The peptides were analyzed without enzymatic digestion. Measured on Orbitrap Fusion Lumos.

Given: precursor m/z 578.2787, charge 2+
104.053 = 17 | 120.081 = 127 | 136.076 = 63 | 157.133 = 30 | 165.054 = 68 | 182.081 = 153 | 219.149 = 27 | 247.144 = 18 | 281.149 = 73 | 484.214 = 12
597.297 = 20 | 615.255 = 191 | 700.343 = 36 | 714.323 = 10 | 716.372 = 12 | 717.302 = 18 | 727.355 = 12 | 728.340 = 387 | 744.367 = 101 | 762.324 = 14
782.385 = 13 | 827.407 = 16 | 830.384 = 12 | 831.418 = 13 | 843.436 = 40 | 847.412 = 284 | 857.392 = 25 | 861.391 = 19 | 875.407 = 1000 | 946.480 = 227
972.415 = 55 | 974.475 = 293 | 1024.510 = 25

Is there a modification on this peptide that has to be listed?
Modifications to report: none.

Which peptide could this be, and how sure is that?
MPRDDIFVY
Estimated probability: 99%
Close rivals: none close

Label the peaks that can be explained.
104.053 [immonium M], 120.081 [immonium F], 136.076 [immonium Y], 182.081 [y_1], 219.149 [int(FV-CO)], 247.144 [int(FV)], 281.149 [y_2], 484.214 [int(PRDD)], 597.297 [int(PRDDI)], 615.255 [b_5], 700.343 [a_6], 728.340 [b_6], 744.367 [int(PRDDIF)], 847.412 [a_7], 857.392 [b_7-H2O], 875.407 [b_7], 946.480 [a_8], 974.475 [b_8], 1024.510 [y_8]

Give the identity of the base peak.
The peak at m/z 875.407 is assigned to b_7, which represents the first 7 residues (MPRDDIF), charge 1+.

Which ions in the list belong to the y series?
y1, y2 and y8.

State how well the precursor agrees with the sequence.
The theoretical value, m/z 578.2788, yields a relative error of -0.2 ppm.